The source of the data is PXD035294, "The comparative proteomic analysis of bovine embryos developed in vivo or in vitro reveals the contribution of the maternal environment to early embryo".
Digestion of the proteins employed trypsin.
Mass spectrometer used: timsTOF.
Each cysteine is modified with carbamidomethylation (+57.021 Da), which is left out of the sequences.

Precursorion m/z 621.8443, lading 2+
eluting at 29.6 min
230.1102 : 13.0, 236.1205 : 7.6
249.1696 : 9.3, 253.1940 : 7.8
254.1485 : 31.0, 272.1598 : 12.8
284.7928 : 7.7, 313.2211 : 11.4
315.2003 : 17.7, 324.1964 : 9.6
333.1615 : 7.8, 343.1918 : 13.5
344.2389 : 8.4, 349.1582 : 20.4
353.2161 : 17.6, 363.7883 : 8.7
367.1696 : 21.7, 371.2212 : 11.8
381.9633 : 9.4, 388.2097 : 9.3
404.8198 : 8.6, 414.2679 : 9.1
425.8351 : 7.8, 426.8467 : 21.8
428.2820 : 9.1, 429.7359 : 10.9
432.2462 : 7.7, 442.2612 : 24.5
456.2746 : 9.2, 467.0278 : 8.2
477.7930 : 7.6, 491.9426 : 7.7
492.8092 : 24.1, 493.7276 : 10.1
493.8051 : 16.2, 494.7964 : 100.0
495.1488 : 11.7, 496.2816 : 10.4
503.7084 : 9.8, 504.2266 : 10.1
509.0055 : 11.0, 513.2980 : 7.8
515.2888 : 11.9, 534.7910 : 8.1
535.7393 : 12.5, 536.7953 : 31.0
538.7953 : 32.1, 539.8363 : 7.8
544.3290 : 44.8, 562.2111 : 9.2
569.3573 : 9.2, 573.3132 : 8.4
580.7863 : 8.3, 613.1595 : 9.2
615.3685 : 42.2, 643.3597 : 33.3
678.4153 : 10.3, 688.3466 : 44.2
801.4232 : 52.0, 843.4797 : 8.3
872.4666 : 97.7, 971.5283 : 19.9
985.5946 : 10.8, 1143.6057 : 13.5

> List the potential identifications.
TVAVASAQRSPR
Confidence: confident

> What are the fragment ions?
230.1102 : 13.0 int. ASA, 236.1205 : 7.6 ?
249.1696 : 9.3 ?, 253.1940 : 7.8 ?
254.1485 : 31.0 b3-H2O, 272.1598 : 12.8 b3
284.7928 : 7.7 ?, 313.2211 : 11.4 ?
315.2003 : 17.7 ?, 324.1964 : 9.6 ?
333.1615 : 7.8 ?, 343.1918 : 13.5 ?
344.2389 : 8.4 ?, 349.1582 : 20.4 ?
353.2161 : 17.6 b4-H2O, 363.7883 : 8.7 ?
367.1696 : 21.7 ?, 371.2212 : 11.8 ?
381.9633 : 9.4 ?, 388.2097 : 9.3 ?
404.8198 : 8.6 ?, 414.2679 : 9.1 a5
425.8351 : 7.8 ?, 426.8467 : 21.8 ?
428.2820 : 9.1 ?, 429.7359 : 10.9 ?
432.2462 : 7.7 ?, 442.2612 : 24.5 b5
456.2746 : 9.2 ?, 467.0278 : 8.2 ?
477.7930 : 7.6 ?, 491.9426 : 7.7 ?
492.8092 : 24.1 ?, 493.7276 : 10.1 ?
493.8051 : 16.2 ?, 494.7964 : 100.0 ?
495.1488 : 11.7 ?, 496.2816 : 10.4 ?
503.7084 : 9.8 ?, 504.2266 : 10.1 ?
509.0055 : 11.0 ?, 513.2980 : 7.8 ?
515.2888 : 11.9 ?, 534.7910 : 8.1 b11(2+)
535.7393 : 12.5 ?, 536.7953 : 31.0 ?
538.7953 : 32.1 ?, 539.8363 : 7.8 ?
544.3290 : 44.8 ?, 562.2111 : 9.2 ?
569.3573 : 9.2 ?, 573.3132 : 8.4 ?
580.7863 : 8.3 ?, 613.1595 : 9.2 ?
615.3685 : 42.2 ?, 643.3597 : 33.3 y5
678.4153 : 10.3 ?, 688.3466 : 44.2 ?
801.4232 : 52.0 y7, 843.4797 : 8.3 ?
872.4666 : 97.7 y8, 971.5283 : 19.9 b10
985.5946 : 10.8 ?, 1143.6057 : 13.5 ?

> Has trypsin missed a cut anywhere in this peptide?
No cut occurred after R9, so the count is 1.

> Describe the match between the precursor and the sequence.
Computed m/z 621.8493, giving -8.0 ppm error.